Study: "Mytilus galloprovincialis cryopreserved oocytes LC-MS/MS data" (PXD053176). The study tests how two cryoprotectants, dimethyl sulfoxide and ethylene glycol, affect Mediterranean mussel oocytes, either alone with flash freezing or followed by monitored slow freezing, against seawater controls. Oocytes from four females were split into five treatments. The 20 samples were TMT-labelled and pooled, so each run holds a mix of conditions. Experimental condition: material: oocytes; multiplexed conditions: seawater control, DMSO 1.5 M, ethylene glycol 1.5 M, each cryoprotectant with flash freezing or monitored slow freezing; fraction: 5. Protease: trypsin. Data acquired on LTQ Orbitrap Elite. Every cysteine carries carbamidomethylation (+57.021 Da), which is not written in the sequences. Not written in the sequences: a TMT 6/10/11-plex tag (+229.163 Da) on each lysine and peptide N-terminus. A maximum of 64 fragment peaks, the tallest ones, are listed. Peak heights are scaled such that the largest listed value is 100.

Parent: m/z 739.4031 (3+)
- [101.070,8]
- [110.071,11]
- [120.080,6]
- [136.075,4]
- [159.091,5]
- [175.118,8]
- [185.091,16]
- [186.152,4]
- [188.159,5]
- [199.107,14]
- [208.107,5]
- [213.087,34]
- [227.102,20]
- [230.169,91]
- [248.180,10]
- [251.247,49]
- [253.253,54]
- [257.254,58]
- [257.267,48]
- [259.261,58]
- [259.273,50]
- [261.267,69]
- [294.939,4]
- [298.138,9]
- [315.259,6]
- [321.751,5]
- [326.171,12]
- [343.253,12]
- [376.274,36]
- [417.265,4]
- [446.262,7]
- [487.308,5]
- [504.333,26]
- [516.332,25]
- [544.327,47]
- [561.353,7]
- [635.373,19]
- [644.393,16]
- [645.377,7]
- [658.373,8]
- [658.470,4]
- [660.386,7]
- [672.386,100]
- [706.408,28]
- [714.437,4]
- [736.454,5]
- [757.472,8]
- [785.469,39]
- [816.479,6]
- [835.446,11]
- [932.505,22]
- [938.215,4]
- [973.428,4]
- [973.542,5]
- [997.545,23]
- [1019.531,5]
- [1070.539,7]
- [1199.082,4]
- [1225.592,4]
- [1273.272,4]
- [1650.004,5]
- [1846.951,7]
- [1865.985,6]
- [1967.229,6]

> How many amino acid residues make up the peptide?
Peptide length = 16 residues.

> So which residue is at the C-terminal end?
The residue is lysine (K).

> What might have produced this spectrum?
TNVQLPDLSSPEAMQK, 99%

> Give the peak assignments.
y1 = 376.274, y2 = 504.333, y3 = 635.373, y4 = 706.408, y5 = 835.446, y6 = 932.505, y7 = 1019.531, b3 = 544.327, b4 = 672.386, b5 = 785.469, b7 = 997.545, y2-NH3 = 487.308, a2 = 417.265, a3 = 516.332, a4 = 644.393, a5 = 757.472, internal PEA = 298.138, internal LPD = 326.171, imm Q = 101.070, whole tag = 230.169

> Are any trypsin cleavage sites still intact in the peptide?
Zero missed sites.